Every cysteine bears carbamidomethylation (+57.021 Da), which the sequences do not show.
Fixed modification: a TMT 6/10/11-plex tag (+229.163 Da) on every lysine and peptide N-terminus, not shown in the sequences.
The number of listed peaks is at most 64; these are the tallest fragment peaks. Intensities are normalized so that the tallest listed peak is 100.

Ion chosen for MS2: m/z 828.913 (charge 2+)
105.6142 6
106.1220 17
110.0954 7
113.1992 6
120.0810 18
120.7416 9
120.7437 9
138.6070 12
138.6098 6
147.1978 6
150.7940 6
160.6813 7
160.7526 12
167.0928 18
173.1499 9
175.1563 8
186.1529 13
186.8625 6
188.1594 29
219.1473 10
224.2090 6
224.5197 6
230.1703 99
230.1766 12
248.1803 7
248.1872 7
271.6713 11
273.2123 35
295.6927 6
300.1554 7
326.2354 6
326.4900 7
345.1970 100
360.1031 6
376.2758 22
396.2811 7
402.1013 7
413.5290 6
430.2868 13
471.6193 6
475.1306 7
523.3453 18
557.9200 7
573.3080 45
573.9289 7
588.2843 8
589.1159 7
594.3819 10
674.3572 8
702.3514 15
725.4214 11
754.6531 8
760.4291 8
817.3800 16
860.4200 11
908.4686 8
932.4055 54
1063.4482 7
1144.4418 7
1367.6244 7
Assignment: DLDEDDMAFK
Posterior probability: 99%
Close rivals: none
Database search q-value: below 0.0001 | Precursor neutral mass: 1655.811 Da
Fragment matches:
- 120.0810: Imm-F
- 230.1703: cleaved tag
- 345.1970: b1
- 360.1031: int DED
- 376.2758: y1
- 430.2868: a2
- 475.1306: int DEDD
- 523.3453: y2
- 573.3080: b3
- 594.3819: y3
- 674.3572: a4
- 702.3514: b4
- 725.4214: y4
- 817.3800: b5
- 932.4055: b6
- 1063.4482: b7

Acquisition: Species sampled: Drosophila melanogaster. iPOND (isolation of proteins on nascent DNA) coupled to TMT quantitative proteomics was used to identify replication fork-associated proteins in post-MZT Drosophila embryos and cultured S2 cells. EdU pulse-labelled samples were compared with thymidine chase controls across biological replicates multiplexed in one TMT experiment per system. Sample details: material: whole embryos; time: 3-5 h after egg laying (post-MZT); extract: iPOND streptavidin pull-down of EdU-labelled nascent chromatin; multiplexed conditions: EdU pulse and thymidine chase replicates. The proteins had been digested by trypsin. Fragmented by HCD.